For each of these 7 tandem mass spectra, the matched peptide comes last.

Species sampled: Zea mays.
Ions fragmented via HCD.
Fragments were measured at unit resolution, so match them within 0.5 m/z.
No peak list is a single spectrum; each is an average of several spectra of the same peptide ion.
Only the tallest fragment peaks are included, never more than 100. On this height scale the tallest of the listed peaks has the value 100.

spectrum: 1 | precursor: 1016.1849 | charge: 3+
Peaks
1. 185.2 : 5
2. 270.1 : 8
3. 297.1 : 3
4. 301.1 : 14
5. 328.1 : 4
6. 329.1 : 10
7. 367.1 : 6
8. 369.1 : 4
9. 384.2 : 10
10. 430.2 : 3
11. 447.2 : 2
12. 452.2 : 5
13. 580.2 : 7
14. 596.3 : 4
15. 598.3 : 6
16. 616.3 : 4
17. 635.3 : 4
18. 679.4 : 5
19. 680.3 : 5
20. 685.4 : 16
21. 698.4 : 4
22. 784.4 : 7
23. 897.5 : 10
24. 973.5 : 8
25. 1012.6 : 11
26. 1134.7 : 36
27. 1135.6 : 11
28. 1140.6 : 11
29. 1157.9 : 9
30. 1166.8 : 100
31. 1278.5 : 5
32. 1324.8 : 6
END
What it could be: {"GTGIVTSVPSDSPDDFM(ox)ALQDLVTKPALR": "highly likely"}
Backbone bonds with an ion: 10 of 28
Residues whose order the peaks leave open: G1-I4, V5-S7, P9-S12, P13-M17, A18-L19, T24-R29
What each peak is: 270.1 is y2-H2O, 301.1 is a4, 329.1 is b4, 598.3 is b7-H2O, 616.3 is b7, 685.4 is y6, 698.4 is b8-NH3, 784.4 is y7, 897.5 is y8, 973.5 is y17^2, 1012.6 is y9, 1140.6 is y10, 1157.9 is y21-H2O^2 or y21-NH3^2, 1166.8 is y21^2, 1324.8 is y12

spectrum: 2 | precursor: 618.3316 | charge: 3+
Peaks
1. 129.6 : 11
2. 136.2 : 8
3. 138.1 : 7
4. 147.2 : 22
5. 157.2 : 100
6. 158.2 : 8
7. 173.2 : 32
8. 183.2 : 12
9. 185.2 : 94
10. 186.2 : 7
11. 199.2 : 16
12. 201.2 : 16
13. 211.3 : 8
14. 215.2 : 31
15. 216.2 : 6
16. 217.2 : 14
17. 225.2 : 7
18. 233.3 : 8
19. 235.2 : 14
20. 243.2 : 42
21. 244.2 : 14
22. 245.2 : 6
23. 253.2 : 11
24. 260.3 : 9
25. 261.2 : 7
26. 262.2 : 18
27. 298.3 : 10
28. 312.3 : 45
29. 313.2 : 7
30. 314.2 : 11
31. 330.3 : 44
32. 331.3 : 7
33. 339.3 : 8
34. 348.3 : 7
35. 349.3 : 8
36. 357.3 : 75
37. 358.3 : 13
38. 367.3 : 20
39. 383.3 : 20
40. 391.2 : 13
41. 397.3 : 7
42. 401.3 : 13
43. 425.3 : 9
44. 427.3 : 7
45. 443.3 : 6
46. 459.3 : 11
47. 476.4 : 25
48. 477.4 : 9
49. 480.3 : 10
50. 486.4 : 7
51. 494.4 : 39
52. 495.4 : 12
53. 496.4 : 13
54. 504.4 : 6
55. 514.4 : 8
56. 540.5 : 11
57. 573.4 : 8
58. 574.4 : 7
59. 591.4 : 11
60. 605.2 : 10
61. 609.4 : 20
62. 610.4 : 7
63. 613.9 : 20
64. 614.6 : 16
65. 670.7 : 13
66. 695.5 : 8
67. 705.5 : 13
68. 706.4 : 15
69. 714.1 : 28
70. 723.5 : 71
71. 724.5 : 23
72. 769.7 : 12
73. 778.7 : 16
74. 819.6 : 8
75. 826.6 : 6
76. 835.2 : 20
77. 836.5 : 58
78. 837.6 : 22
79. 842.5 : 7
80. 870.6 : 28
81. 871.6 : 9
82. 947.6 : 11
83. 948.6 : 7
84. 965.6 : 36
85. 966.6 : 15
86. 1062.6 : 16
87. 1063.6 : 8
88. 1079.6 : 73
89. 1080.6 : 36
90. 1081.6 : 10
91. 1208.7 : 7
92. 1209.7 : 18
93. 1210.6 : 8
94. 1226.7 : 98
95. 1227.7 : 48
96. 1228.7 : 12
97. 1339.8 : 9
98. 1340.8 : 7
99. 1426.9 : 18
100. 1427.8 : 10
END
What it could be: {"IALESIFNEINDHPLK": "almost certain"}
Backbone bonds with an ion: 15 of 15
Residues whose order the peaks leave open: none
What each peak is: 147.2 is y1, 157.2 is a2, 185.2 is b2, 260.3 is y2, 298.3 is b3, 339.3 is y3-H2O, 357.3 is y3, 358.3 is y3+i, 427.3 is b4, 476.4 is y4-H2O or y12^3, 486.4 is a5, 494.4 is y4, 495.4 is y4+i, 496.4 is b5-H2O, 514.4 is b5, 540.5 is y9^2, 591.4 is y5-H2O, 609.4 is y5, 610.4 is y5+i, 613.9 is y10^2 or b11-H2O^2, 670.7 is y11^2, 706.4 is y6-NH3, 714.1 is y12^2, 723.5 is y6, 724.5 is y6+i, 778.7 is y13^2, 835.2 is y14^2, 836.5 is y7, 837.6 is y7+i, 870.6 is y15^2, 947.6 is y8-H2O, 965.6 is y8, 966.6 is y8+i, 1062.6 is y9-NH3, 1063.6 is y9-NH3+i, 1079.6 is y9, 1080.6 is y9+i, 1208.7 is y10-H2O, 1209.7 is y10-NH3, 1210.6 is y10-NH3+i, 1226.7 is y10, 1227.7 is y10+i, 1339.8 is y11, 1340.8 is y11+i, 1426.9 is y12, 1427.8 is y12+i

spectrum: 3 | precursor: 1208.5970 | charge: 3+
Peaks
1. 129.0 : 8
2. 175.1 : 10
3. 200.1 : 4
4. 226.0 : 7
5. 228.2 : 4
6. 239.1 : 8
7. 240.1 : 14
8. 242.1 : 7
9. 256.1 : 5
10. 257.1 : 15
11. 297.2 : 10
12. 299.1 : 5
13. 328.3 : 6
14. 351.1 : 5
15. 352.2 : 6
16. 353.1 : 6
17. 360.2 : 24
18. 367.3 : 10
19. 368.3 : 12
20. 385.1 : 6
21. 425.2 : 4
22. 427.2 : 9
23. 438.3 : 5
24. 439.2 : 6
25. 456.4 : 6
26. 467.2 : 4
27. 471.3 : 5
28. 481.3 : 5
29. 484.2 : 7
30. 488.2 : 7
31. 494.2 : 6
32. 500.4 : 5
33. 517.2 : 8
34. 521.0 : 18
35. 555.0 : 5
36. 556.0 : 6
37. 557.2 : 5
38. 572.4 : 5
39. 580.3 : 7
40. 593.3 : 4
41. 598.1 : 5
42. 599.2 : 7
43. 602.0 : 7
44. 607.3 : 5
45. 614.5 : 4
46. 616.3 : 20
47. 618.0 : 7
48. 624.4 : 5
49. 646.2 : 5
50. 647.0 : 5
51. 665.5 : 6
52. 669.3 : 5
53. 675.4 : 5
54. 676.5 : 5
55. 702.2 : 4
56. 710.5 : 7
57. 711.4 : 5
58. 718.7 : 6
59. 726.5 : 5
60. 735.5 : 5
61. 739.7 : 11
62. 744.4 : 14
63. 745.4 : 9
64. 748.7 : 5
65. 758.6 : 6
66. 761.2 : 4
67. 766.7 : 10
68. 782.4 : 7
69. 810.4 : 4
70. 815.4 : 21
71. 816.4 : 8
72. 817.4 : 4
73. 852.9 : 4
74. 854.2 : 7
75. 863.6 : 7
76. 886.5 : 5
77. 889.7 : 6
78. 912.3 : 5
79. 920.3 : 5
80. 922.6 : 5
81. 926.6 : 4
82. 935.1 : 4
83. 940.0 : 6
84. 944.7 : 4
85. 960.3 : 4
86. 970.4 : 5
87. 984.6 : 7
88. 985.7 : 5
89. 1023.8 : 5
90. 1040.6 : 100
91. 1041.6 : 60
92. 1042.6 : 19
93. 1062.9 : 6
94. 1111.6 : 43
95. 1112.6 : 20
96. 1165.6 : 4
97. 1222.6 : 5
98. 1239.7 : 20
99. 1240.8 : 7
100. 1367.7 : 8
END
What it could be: {"GLQQQM(ox)NSQM(ox)LQIQQLQVQQQAPQAQQQGQR": "almost certain"}
Backbone bonds with an ion: 12 of 30
Residues whose order the peaks leave open: G1-Q3, Q5-Q19, P23-Q24, G29-Q30
What each peak is: 175.1 is y1, 299.1 is b3, 360.2 is y3, 427.2 is b4, 488.2 is y4, 521.0 is y9^2, 616.3 is y5, 744.4 is y6, 745.4 is y6+i, 815.4 is y7, 1040.6 is y9, 1041.6 is y9+i, 1111.6 is y10, 1112.6 is y10+i, 1222.6 is y11-NH3, 1239.7 is y11, 1240.8 is y11+i, 1367.7 is y12

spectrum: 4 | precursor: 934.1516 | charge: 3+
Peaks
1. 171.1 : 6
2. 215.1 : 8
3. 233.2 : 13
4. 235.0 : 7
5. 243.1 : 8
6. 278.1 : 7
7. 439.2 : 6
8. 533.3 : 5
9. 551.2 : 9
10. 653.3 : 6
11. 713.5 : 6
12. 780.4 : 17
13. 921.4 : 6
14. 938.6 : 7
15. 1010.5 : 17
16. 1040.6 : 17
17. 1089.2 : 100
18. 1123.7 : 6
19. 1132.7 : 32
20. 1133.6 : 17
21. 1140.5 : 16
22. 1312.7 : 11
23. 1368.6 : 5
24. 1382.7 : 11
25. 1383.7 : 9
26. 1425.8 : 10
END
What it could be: {"FEFISPPSIEEVLESSAEHVIATLR": "highly likely"}
Backbone bonds with an ion: 6 of 24
Residues whose order the peaks leave open: F1-I4, P7-V12, E14-A17, E18-R25
What each peak is: 713.5 is y13^2, 921.4 is y8-NH3, 938.6 is y8, 1040.6 is y19^2, 1089.2 is y20^2, 1123.7 is y21-H2O^2, 1132.7 is y21^2, 1312.7 is y12, 1425.8 is y13

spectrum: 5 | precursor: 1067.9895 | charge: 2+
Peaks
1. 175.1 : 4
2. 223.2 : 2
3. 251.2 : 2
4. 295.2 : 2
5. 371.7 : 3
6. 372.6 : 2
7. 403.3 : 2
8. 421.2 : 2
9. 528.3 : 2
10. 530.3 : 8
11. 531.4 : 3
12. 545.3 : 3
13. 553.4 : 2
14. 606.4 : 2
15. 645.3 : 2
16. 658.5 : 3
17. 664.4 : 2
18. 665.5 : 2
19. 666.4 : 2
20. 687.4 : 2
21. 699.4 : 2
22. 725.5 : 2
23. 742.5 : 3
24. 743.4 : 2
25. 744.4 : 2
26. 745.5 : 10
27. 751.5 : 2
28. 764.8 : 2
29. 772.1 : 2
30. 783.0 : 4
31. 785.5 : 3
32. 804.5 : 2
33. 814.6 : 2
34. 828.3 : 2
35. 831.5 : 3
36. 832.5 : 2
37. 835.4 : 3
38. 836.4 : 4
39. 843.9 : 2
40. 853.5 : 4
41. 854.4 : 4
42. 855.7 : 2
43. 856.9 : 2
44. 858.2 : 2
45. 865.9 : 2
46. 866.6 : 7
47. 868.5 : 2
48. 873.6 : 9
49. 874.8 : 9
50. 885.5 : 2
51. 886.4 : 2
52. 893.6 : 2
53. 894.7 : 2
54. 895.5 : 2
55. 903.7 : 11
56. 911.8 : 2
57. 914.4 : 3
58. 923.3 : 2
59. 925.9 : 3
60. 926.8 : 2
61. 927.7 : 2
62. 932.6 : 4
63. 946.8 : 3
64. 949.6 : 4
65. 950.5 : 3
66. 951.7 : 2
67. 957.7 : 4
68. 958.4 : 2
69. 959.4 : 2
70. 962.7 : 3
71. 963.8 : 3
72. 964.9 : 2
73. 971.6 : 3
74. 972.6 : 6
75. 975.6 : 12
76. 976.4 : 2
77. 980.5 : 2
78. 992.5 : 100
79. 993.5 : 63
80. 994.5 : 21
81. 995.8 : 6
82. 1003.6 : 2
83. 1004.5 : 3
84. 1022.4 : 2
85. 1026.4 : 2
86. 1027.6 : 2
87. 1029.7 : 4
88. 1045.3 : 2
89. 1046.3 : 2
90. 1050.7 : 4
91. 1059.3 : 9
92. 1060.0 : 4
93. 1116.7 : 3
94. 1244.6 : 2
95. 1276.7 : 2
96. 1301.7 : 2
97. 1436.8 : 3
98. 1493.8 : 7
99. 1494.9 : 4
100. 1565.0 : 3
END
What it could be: {"GQGSGPSAGC(cam)C(cam)SGVKSLNNAAR": "almost certain"}
Backbone bonds with an ion: 15 of 21
Residues whose order the peaks leave open: G1-Q2, G3-S4, P6-S7, N18-A21
What each peak is: 175.1 is y1, 528.3 is y5-NH3, 545.3 is y5, 658.5 is y6, 745.5 is y7, 783.0 is y15^2, 831.5 is a10, 873.6 is y8, 874.8 is y17^2, 903.7 is y18^2, 972.6 is y9, 975.6 is y20^2, 1029.7 is y10, 1059.3 is precursor-H2O^2, 1116.7 is y11, 1276.7 is y12, 1436.8 is y13, 1493.8 is y14, 1494.9 is y14+i

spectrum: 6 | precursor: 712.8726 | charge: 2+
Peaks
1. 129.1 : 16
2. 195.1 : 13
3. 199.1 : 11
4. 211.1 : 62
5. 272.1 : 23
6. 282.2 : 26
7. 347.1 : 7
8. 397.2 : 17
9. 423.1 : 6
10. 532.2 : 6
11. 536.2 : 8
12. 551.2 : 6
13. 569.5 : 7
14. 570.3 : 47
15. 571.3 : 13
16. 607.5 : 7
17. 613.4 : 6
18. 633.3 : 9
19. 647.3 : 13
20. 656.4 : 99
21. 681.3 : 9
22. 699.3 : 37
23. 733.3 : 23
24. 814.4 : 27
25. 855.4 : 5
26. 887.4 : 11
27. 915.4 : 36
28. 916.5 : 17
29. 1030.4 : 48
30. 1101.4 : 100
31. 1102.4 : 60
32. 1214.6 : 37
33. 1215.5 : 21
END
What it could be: {"IPIADTDEPAAGVR": "almost certain"}
Backbone bonds with an ion: 8 of 13
Residues whose order the peaks leave open: P9-R14
What each peak is: 211.1 is b2, 551.2 is y11^2, 570.3 is y6, 571.3 is y6+i, 647.3 is y13-H2O^2, 656.4 is y13^2, 681.3 is y7-H2O, 699.3 is y7, 814.4 is y8, 855.4 is b8, 915.4 is y9, 916.5 is y9+i, 1030.4 is y10, 1101.4 is y11, 1102.4 is y11+i, 1214.6 is y12, 1215.5 is y12+i

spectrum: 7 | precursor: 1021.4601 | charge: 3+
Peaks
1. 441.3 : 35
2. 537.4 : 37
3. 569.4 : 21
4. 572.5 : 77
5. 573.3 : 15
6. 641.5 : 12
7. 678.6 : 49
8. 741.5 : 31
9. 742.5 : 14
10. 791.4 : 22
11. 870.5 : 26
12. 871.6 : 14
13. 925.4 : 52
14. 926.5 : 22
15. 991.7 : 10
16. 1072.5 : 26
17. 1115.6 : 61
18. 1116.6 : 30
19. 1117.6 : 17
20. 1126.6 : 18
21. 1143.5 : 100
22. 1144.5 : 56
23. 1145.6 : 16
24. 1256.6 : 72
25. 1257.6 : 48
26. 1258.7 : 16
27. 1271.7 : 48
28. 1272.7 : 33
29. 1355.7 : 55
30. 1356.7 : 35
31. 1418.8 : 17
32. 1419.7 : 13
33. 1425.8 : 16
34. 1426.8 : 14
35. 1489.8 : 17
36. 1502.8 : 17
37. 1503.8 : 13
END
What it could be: {"HAEGGEDDNFAIVFAAM(ox)GVNMETAQFFK": "almost certain"}
Backbone bonds with an ion: 14 of 27
Residues whose order the peaks leave open: H1-N9, G18-V19, N20-M21, T23-A24, F26-K28
What each peak is: 441.3 is y3, 569.4 is y4, 572.5 is b11^2, 678.6 is b13^2, 741.5 is y6, 742.5 is y6+i, 870.5 is y7, 871.6 is y7+i, 925.4 is b9, 926.5 is b9+i, 1072.5 is b10, 1115.6 is y9, 1116.6 is y9+i, 1126.6 is y20^2 or b11-NH3, 1143.5 is b11, 1144.5 is b11+i, 1256.6 is b12, 1257.6 is b12+i, 1271.7 is y11, 1272.7 is y11+i, 1355.7 is b13, 1356.7 is b13+i, 1418.8 is y12, 1419.7 is y12+i, 1489.8 is y13, 1502.8 is b14, 1503.8 is b14+i